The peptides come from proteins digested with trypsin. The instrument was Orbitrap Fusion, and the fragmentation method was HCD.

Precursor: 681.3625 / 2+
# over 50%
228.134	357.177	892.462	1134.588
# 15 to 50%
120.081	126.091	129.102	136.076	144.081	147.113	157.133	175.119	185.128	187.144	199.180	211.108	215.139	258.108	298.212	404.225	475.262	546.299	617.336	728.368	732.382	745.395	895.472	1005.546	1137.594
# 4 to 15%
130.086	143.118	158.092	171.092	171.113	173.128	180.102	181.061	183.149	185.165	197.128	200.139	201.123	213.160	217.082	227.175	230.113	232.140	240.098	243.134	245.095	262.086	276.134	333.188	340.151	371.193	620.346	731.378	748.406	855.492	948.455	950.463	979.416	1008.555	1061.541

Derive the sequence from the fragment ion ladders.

The precursor at m/z 681.3625 with charge 2+ has a neutral mass of 1360.710 Da.

The y-ion series, read from the C-terminus, with a start of 19.018 (water plus a proton):
y1 175.119: +156.101 = R
y2 232.140: +57.021 = G
y3 333.188: +101.048 = T
y4 404.225: +71.037 = A
y5 475.262: +71.037 = A
y6 546.299: +71.037 = A
y? 892.462: +346.163 = an open gap
y? 1005.546: +113.084 = L/I
y? 1134.588: +129.042 = E
The whole peptide (MH+) lies 227.13 above the last y ion, matching a gap (could be A + R, or L/I + N, or Q + V, in either order)

b ladder from the N-terminus, baseline proton = 1.007:
b2 228.134: +227.127 = a gap (could be A + R, or L/I + N, or Q + V, in either order)
b3 357.177: +129.043 = E
b? 745.395: +388.218 = an open gap

Across the two ladders, b 745.395 to the complement of y 892.462: 275.13 = a gap (could be F + Q, or K + M(+15.99), in either order)
Across the two ladders, b 745.395 to the complement of y 546.299: 71.03 = A

Combined: (227.127 Da)EL(275.13 Da)AAAATGR. These steps give only the mass of each gap. Leu and Ile weigh the same, so both are written L.

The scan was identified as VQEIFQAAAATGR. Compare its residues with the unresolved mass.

The gap of 227.127 is VQ, calculated 227.127.
The gap of 275.13 is FQ, calculated 275.127.
The whole peptide comes to 1360.710 Da, against 1360.710 measured.

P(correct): 0.99
Peak labels: 175.119 y1, 232.140 y2, 333.188 y3, 404.225 y4, 475.262 y5, 546.299 y6, 892.462 y9, 1005.546 y10, 1134.588 y11, 228.134 b2, 357.177 b3, 745.395 b6, 158.092 y1-NH3, 211.108 b2-NH3, 340.151 b3-NH3, 728.368 b6-NH3, 200.139 a2, 215.139 internal EI-CO, 230.113 internal ATG, 240.098 internal QE-H2O, 243.134 internal EI, 258.108 internal QE, 276.134 internal FQ, 371.193 internal QEI, 120.081 imm. F